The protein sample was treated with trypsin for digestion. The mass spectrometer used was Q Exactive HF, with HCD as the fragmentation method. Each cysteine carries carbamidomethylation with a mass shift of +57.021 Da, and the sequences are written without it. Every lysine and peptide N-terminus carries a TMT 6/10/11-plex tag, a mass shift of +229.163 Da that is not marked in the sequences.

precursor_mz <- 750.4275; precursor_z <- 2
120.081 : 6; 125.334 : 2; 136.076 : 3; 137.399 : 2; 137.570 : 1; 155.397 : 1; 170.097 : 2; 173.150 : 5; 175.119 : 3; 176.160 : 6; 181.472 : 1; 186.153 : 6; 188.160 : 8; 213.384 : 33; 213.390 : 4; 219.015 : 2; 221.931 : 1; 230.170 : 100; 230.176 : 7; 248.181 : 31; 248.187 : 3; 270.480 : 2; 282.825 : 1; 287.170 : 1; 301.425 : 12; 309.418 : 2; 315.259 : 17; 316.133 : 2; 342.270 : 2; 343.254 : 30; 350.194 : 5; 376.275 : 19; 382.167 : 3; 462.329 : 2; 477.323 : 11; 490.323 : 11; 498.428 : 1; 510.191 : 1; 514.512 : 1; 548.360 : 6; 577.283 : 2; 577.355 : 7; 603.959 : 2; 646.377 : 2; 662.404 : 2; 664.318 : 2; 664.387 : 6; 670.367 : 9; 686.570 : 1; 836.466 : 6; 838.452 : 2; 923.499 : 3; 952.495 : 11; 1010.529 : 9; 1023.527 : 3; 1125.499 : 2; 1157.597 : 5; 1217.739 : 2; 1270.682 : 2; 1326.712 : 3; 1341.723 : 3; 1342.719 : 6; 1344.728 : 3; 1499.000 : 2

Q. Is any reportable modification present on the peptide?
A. No.

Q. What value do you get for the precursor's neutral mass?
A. Take the m/z, subtract 1.00728, multiply what remains by 2, and you get 1498.840 Da.

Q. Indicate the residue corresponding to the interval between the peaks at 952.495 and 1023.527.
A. The spacing comes out at 71.032. That corresponds to alanine (A), residue mass 71.037.

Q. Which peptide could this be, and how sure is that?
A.
- LFSSSSNATK | 0.99

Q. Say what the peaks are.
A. {"230.170": "whole tag", "343.254": "b1", "376.275": "y1", "315.259": "a1", "952.495": "b7", "490.323": "b2", "477.323": "y2", "1010.529": "y8", "577.355": "b3", "664.387": "b4", "548.360": "y3", "836.466": "y6", "120.081": "F immonium", "1157.597": "y9", "923.499": "y7", "1023.527": "b8", "462.329": "a2", "838.452": "b6", "646.377": "b4-H2O", "662.404": "y4"}